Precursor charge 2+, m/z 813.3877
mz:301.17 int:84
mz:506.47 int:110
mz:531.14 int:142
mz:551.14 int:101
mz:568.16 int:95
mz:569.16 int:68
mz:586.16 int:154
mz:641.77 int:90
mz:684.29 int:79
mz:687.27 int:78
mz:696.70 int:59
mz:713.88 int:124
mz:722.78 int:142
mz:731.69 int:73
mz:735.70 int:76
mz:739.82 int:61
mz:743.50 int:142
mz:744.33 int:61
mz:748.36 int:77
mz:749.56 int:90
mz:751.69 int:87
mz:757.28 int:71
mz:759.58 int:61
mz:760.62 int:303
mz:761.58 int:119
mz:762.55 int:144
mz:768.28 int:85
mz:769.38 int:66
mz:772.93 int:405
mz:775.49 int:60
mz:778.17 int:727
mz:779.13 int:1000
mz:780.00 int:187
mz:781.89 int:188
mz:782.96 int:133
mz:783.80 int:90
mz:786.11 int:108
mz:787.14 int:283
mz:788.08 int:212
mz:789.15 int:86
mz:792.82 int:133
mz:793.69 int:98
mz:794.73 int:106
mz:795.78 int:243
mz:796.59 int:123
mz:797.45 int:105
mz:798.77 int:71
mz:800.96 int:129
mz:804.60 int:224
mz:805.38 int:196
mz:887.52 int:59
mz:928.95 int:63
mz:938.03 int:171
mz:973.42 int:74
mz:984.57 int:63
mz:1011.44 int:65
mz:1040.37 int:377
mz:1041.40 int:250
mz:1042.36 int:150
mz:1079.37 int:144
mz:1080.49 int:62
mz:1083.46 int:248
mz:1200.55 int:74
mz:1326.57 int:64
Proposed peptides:
1. (cam)-AALDGTPGM(ox)IGYGMAK [30%]
2. (cam)-AALDGTPGMIGYGM(ox)AK [10%]
Annotated peaks, assuming the first:
y10 1040.37
y14(2+) 713.88
y15(2+) 749.56
b6 586.16
b9 887.52
y5-H2O 551.14
b6-H2O 568.16
precursor-H2O(2+) 804.60
y10 M+1 1041.40

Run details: The sample: material: liver. Proteins were digested with trypsin. Fragmentation: CID. Fragments were measured at unit resolution, so match them within 0.5 m/z.